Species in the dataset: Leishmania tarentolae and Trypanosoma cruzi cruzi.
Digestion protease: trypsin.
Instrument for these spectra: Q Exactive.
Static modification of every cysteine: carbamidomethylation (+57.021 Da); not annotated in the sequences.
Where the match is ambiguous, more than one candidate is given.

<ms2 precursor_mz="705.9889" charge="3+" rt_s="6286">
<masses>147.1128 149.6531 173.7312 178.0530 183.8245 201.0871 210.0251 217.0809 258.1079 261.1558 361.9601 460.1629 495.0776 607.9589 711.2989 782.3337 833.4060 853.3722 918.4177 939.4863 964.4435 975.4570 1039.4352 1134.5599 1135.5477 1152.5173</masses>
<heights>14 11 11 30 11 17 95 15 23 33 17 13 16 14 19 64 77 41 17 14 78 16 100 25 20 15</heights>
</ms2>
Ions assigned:
147.1128,y1 +K
261.1558,y2 +N
833.4060,y7
964.4435,y8 +M
1134.5599,y10 +GI
711.2989,b5
782.3337,b6 +A
853.3722,b7 +A
1039.4352,b9 +EG
1152.5173,b10 +I
918.4177,b8-CH4SO
201.0871,int AE
217.0809,int SE
258.1079,int AEG
Peptide: M[Oxidation]REFMAAEGIMSEDQLNK (likely); alternatively MREFM[Oxidation]AAEGIMSEDQLNK (unlikely)
These differ only in where the modification sits.
Protein: pyruvate dehydrogenase (acetyl-transferring) (LtaPh_1813400, A0A640KF87) | Location: 311-328 | Precursor neutral mass: 2114.945 Da